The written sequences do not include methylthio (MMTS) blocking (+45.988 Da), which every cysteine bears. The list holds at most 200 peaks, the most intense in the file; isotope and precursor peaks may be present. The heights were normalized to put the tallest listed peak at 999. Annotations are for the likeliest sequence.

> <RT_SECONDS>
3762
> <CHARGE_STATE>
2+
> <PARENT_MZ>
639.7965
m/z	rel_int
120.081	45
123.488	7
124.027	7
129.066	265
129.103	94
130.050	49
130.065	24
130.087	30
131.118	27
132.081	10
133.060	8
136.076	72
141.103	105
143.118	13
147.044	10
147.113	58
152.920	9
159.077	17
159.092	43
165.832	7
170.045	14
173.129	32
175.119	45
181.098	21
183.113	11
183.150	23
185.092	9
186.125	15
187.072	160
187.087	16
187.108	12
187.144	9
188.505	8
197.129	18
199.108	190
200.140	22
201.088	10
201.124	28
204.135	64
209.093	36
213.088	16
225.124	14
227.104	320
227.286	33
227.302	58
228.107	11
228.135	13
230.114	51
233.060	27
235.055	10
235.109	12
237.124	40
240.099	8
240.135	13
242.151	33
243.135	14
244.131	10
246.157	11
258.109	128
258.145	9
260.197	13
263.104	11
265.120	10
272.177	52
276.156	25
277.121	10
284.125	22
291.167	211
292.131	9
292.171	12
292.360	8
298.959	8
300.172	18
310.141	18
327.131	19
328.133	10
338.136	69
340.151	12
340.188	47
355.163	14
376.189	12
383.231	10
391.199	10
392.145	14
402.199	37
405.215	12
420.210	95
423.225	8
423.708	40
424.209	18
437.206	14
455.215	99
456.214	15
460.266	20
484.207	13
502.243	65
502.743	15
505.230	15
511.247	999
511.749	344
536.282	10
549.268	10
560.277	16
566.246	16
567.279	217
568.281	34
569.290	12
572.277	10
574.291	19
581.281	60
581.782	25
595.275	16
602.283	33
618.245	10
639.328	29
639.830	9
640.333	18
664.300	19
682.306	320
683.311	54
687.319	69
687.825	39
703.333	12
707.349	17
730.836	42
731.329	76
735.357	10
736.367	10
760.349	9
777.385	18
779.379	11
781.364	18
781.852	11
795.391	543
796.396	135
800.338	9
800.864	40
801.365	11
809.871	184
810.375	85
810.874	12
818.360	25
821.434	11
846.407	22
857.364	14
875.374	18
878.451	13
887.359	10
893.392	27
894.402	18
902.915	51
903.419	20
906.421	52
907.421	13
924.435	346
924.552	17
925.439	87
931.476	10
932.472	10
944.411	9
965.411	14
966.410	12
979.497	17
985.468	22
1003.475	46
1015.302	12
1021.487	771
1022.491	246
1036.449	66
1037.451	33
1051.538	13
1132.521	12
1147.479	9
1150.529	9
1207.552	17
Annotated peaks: 147.11 [y1] | 204.14 [y2] | 291.17 [y3] | 420.21 [y4] | 567.28 [y5] | 682.31 [y6] | 795.39 [y7] | 924.44 [y8] | 1021.49 [y9] | 511.25 [y9^2] | 1150.53 [y10] | 1207.55 [y11] | 129.07 [b2] | 258.11 [b3] | 355.16 [b4] | 484.21 [b5] | 129.10 [y1-H2O] | 130.09 [y1-NH3] | 186.13 [y2-H2O] | 187.11 [y2-NH3] | 402.20 [y4-H2O] | 549.27 [y5-H2O] | 664.30 [y6-H2O] | 777.39 [y7-H2O] | 906.42 [y8-H2O] | 1003.48 [y9-H2O] | 502.24 [y9-H2O^2] | 1132.52 [y10-H2O] | 595.28 [y11-H2O^2] | 240.10 [b3-H2O] | 230.11 [a3] | 159.08 [int. GE-CO] | 187.07 [int. GE] | 199.11 [int. EP-CO] | 209.09 [int. EP-H2O] | 225.12 [int. EL-H2O] | 227.10 [int. EP] | 235.11 [int. DF-CO] | 243.14 [int. EL] | 263.10 [int. DF] | 277.12 [int. FE] | 284.13 [int. GEP] | 340.19 [int. PEL] | 376.19 [int. LDF] | 392.15 [int. DFE] | 455.22 [int. PELD] | 505.23 [int. ELDF] | 602.28 [int. PELDF] | 731.33 [int. PELDFE] | 120.08 [imm. F] | 228.11 [int. EP 13C] | 292.17 [y3 13C] | 456.21 [int. PELD 13C] | 502.74 [y9-H2O^2 13C] | 511.75 [y9^2 13C] | 568.28 [y5 13C] | 683.31 [y6 13C] | 796.40 [y7 13C] | 907.42 [y8-H2O 13C] | 925.44 [y8 13C] | 1022.49 [y9 13C]
Putative peptide: AGEPELDFESGK
Probability correct: 99%
Mods: none
Calculated mass: 1277.5776 Da
Mass error: +0.7 ppm
Backbone bonds with an ion: 11 of 11

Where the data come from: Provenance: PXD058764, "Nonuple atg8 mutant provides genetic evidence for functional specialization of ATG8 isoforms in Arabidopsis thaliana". Origin (species): Arabidopsis thaliana. Sample details: strain: Col-0; material: seedlings, 7-day-old; extract: streptavidin pull-down of biotinylated proteins, on-bead trypsin digest. Cleaved with trypsin. The peptide ions were fragmented by HCD; the mass spectrometer was Orbitrap Exploris 480.